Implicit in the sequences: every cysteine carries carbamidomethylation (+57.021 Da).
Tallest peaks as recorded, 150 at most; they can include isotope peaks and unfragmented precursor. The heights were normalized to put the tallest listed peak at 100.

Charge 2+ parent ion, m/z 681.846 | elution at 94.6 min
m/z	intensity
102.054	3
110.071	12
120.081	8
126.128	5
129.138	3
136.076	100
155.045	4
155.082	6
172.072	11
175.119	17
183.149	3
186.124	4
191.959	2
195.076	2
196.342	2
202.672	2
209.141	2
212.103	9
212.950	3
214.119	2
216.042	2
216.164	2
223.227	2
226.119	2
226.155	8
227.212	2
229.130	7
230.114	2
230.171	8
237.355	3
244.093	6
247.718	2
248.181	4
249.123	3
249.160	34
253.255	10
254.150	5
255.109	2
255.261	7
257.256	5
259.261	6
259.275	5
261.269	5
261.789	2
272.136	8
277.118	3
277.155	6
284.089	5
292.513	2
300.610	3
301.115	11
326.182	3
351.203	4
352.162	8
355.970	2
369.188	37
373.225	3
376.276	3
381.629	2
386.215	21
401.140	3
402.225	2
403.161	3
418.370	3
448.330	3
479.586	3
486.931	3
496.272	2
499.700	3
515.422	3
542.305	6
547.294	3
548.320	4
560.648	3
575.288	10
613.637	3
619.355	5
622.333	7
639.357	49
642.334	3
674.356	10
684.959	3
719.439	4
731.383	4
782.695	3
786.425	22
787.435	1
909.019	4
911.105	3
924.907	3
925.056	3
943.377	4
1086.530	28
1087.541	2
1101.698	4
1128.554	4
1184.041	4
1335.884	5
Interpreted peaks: y(1) = 175.12, y(3) = 386.22, y(5) = 542.31, y(6) = 639.36, y(7) = 786.43, y(10) = 1086.53, b(2) = 277.16, y(2)-NH3 = 272.14, y(3)-NH3 = 369.19, y(6)-NH3 = 622.33, a(2) = 249.16, int PG = 155.08, int GN = 172.07, int PN = 212.10, int NE = 244.09, int EF-CO = 249.12, int PGV = 254.15, int EF = 277.12, int GNE = 301.12, int PGVP = 351.20, immonium E = 102.05, immonium F = 120.08, immonium Y = 136.08, y(7) isotope = 787.44, y(10) isotope = 1087.54
Matches:
1. YIGNEFPGVPNR (0.98)
Mods: none | Chemical formula: C62H91N17O18 | Share of listed intensity explained: 59% | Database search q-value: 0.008 | Source protein: Matrix metalloproteinase-14 (Membrane-inserted) (MGAL_10B064187, A0A8B6GWE8) | Protein's organism: Mytilus galloprovincialis | Precursor neutral mass: 1361.677 Da

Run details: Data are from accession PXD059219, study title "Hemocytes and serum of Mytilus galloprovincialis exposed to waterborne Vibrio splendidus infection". The sample under study is from Mytilus galloprovincialis. Recorded for this sample: run type: fraction series; material: hemocytes; tmt mix: 5 control and 5 Vibrio splendidus infected pools; fraction: high pH fraction 2. The digestion used trypsin. Source instrument: LTQ Orbitrap Elite.